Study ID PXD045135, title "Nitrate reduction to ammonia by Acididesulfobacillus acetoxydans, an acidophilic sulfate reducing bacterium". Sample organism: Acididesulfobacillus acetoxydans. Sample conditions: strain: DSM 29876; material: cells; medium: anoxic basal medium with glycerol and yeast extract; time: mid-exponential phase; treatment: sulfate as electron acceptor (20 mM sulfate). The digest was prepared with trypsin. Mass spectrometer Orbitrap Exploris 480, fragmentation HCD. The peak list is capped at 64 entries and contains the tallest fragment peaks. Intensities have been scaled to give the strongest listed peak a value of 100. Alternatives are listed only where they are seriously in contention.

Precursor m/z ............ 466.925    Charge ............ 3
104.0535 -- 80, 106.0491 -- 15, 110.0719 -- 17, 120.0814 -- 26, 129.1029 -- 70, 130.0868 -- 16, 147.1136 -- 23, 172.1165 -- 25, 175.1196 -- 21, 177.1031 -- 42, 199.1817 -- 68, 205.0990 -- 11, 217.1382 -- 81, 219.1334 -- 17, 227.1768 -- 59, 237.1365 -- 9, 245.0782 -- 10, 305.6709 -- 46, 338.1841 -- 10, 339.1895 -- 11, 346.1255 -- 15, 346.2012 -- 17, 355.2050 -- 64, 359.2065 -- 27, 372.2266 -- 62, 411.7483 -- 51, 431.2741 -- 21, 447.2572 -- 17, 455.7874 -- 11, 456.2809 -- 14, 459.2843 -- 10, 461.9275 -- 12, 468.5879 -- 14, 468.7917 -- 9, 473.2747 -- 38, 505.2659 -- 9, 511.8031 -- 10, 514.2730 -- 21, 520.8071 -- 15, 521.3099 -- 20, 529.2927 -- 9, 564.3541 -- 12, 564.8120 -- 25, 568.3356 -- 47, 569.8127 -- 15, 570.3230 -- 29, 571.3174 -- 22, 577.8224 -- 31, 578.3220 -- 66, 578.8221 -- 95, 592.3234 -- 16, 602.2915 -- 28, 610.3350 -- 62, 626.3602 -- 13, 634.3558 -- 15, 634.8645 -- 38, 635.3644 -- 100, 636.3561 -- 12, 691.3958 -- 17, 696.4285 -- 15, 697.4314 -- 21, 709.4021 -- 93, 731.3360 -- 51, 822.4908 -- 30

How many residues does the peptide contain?
Its length is 12 residues.

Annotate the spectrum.
147.1136 [y1 +K], 431.2741 [y4 +AGR], 568.3356 [y5 +H], 696.4285 [y6 +K], 455.7874 [y8++ +TL], 577.8224 [y10++ +DE], 634.3558 [y11++ +L], 129.1029 [y1-H2O], 130.0868 [y1-NH3], 217.1382 [a2], 104.0535 [Imm-M], 110.0719 [Imm-H]

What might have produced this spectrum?
MLDETLKHAGRK
Confidence: secure
Alternative assignments: -

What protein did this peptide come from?
50S ribosomal protein L30e-like (DEACI_0787, A0A8S0Y1Z5), residues 1 to 12.

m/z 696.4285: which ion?
The m/z 696.4285 peak is y6, meaning the last 6 residues (KHAGRK), charge 1+.

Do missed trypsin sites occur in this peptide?
The chain stayed uncut after K7 and R11, which makes 2.